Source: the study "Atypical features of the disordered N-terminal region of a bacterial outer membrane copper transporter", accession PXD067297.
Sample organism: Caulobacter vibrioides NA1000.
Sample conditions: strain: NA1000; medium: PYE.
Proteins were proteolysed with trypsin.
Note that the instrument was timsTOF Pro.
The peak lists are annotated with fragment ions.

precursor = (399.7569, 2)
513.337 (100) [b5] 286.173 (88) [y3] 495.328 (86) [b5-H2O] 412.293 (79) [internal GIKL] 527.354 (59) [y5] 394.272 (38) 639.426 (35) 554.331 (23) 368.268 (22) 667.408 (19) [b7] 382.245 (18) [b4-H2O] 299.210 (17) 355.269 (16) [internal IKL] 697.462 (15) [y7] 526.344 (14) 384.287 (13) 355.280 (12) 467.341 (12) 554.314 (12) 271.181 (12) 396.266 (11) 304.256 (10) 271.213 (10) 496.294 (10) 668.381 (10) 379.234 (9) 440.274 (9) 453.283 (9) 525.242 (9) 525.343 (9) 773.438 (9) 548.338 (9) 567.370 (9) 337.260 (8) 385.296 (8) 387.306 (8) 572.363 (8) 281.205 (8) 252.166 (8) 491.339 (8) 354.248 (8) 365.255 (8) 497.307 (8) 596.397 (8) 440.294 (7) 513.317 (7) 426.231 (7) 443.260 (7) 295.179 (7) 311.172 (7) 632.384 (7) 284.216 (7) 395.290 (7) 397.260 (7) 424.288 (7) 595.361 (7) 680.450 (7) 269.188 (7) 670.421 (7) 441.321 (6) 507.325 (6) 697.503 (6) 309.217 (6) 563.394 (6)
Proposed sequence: TGIKLPGL - very likely
Mass error: -2.3 ppm
Matched intensity: 46%
Cleavages seen: 4 of 7
Species: Caulobacter vibrioides
Residues the ladder does not order: G2-I3, K4-L5, P6-G7